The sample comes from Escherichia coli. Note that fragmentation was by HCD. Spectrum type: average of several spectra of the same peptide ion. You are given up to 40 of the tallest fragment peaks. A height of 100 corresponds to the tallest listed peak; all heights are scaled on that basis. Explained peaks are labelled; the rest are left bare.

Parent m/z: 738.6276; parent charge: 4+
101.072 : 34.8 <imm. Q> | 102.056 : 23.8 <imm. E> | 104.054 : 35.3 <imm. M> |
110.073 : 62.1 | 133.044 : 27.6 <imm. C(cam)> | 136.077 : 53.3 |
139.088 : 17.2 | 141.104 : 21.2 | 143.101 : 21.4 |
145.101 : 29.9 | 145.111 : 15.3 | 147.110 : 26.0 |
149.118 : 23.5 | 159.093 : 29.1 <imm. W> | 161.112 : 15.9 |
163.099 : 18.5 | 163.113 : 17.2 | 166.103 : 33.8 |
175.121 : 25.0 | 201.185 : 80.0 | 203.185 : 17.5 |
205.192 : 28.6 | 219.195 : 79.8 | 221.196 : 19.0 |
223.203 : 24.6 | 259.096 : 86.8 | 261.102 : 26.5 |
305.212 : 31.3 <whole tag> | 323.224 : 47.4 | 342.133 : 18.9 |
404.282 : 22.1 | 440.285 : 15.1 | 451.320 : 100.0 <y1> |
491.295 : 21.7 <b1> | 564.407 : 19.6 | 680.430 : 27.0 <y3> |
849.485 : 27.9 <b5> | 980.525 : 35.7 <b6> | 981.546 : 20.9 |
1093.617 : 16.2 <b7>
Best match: (+304.21)-WLSTGMLC(+57.02)ASGASNETGMLTQK(+304.21)
Estimated confidence: 90%
Modifications: an iTRAQ 8-plex tag on the N-terminus, carbamidomethylation on C8 and an iTRAQ 8-plex tag on K22
Elemental formula: C111[13C]14H207N33[15N]2O40S3
Calculated mass: 2950.4812 Da
Share of listed intensity explained: 32%
Backbone bonds with an ion: 6 of 21
Protein: Formate dehydrogenase, nitrate-inducible, major subunit (fdnG, P24183)